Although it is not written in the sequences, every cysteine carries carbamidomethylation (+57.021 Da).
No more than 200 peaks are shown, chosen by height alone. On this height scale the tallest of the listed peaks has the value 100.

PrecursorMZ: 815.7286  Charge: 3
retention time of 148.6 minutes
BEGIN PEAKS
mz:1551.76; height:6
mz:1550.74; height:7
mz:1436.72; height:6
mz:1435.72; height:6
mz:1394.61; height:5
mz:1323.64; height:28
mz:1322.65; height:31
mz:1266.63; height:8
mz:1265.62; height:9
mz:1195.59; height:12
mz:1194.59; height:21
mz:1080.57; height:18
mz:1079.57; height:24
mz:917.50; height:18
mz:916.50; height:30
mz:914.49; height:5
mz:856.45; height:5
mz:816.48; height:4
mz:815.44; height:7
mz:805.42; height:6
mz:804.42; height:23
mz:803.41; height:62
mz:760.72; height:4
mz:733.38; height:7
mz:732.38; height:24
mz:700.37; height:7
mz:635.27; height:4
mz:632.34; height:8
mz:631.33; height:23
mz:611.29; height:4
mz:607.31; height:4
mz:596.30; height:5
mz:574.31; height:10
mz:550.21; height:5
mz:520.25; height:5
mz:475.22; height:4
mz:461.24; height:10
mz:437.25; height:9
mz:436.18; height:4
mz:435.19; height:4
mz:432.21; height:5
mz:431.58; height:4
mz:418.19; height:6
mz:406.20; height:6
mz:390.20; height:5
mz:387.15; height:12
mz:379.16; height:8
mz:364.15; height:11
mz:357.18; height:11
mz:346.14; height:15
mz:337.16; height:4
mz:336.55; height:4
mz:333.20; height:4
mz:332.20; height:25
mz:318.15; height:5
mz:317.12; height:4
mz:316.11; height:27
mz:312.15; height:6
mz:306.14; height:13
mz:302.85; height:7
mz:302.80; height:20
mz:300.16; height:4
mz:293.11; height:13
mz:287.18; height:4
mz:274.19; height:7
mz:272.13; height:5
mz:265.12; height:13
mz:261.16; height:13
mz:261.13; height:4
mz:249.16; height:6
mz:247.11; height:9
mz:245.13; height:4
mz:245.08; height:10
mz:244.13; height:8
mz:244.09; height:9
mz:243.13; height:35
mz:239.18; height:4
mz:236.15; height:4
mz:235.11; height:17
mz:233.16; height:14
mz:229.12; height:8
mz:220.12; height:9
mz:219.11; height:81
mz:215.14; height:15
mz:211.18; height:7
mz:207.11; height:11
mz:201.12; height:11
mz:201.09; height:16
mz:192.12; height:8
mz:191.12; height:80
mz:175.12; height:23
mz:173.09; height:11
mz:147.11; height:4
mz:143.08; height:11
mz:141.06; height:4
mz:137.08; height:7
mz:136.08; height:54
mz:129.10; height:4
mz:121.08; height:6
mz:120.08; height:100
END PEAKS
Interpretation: AFLEYAAEDLGADYIATGHYVR
Match probability: 0.99
PTMs: none | Elemental formula: C112H161N27O35 | Monoisotopic mass: 2444.1648 Da | Explained intensity: 84% | Precursor neutral mass: 2444.164 Da | Residues whose order the peaks leave open: A1-F2, Y5-E8
Annotation: 120.08 [immonium F], 121.08 [immonium F isotope], 136.08 [immonium Y], 137.08 [immonium Y isotope], 143.08 [int(AA)], 173.09 [int(AT)], 175.12 [y1], 191.12 [a2], 192.12 [a2 isotope], 201.09 [int(AE)], 201.12 [int(DL-28)], 207.11 [int(YA-28)], 215.14 [int(LE-28)], 219.11 [b2], 220.12 [b2 isotope], 229.12 [int(DL)], 233.16 [int(FL-28)], 235.11 [int(YA)], 243.13 [int(LE)], 244.09 [int(GAD)], 244.13 [int(LE) isotope], 245.08 [int(ED)], 261.16 [int(FL)], 265.12 [int(EY-28)], 274.19 [y2], 293.11 [int(EY)], 306.14 [int(YAA)], 316.11 [int(AED)], 332.20 [b3], 333.20 [b3 isotope], 346.14 [int(EYA-18)], 357.18 [int(DLGA)], 364.15 [int(EYA)], 387.15 [int(AAED)], 390.20 [int(FLE)], 406.20 [int(LEY)], 435.19 [int(EYAA)], 437.25 [y3], 461.24 [b4], 574.31 [y4], 631.33 [y5], 632.34 [y5 isotope], 732.38 [y6], 733.38 [y6 isotope], 803.41 [y7], 804.42 [y7 isotope], 805.42 [y7 2nd isotope], 916.50 [y8], 917.50 [y8 isotope], 1079.57 [y9], 1080.57 [y9 isotope], 1194.59 [y10], 1195.59 [y10 isotope], 1265.62 [y11], 1266.63 [y11 isotope], 1322.65 [y12], 1323.64 [y12 isotope], 1435.72 [y13], 1436.72 [y13 isotope], 1550.74 [y14], 1551.76 [y14 isotope]

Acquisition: The study's record names Candida albicans and Proteus mirabilis HI4320. Experimental condition: strain: HI4320; medium: KBM cell culture medium; treatment: none (unconditioned medium); time: 5 h. Proteolytic enzyme: trypsin. The spectra were recorded on Q Exactive HF.